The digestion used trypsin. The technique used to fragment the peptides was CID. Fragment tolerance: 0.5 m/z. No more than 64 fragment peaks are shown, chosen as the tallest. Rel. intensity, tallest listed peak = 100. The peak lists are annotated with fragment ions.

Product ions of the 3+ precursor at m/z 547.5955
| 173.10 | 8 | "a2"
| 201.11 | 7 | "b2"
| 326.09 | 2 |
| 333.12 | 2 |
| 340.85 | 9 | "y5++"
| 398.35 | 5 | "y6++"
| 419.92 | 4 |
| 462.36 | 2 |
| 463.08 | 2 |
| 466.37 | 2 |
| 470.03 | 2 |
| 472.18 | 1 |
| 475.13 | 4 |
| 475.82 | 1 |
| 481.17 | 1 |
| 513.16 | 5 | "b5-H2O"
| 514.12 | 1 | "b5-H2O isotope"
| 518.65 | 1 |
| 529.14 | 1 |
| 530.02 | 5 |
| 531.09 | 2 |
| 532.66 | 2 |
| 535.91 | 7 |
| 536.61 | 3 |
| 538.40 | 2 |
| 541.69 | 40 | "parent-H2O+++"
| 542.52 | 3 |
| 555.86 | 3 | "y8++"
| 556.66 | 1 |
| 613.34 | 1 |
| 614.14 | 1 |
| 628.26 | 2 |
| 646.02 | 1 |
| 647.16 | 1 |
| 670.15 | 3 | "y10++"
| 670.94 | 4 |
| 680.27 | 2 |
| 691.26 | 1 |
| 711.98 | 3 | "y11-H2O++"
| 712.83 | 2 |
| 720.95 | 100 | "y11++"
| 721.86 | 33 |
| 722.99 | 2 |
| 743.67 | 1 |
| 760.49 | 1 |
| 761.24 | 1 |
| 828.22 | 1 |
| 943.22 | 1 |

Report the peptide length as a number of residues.
Length: 13 residues.

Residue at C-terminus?
Lysine [K].

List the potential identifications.
1. SLTNDWEDPLHWK (99%)

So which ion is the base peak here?
m/z 720.95: y11++, the last 11 residues (TNDWEDPLHWK), charge 2+.

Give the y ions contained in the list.
y5, y6, y8, y10 and y11.

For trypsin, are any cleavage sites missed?
Missed cleavages: none.